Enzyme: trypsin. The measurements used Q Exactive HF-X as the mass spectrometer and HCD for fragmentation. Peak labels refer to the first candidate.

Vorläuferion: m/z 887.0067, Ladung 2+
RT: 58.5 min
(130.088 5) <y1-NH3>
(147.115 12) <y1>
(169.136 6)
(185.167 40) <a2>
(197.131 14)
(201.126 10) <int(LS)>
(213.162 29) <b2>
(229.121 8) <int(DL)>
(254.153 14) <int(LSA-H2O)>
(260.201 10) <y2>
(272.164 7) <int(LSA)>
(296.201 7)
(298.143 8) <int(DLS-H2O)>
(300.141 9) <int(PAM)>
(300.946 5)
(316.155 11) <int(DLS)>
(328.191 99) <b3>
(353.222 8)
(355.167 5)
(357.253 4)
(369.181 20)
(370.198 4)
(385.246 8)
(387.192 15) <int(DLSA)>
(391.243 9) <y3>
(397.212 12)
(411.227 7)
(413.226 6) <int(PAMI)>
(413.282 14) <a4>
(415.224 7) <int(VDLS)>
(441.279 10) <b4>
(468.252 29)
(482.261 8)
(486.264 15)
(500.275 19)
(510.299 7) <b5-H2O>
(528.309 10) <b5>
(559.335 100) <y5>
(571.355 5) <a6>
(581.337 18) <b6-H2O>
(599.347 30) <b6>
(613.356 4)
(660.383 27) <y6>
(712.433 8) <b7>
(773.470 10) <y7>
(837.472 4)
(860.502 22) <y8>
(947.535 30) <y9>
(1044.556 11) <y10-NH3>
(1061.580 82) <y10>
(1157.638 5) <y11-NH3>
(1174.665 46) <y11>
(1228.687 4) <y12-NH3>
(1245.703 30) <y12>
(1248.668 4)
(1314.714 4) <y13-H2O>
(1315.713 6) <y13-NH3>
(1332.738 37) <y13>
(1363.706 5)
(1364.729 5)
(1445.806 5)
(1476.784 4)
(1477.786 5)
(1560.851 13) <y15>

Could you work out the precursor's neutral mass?
Using (m/z − 1.00728) × 2, the mass is 1771.999 Da.

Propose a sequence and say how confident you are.
IVDLSAINSSLTPAMIK
Reliability: confident, 99%

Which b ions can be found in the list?
b2, b3, b4, b5, b6 and b7.

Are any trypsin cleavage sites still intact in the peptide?
None.

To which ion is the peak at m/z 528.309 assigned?
The ion observed at m/z 528.309 is b5. It represents the first 5 residues (IVDLS), charge 1+.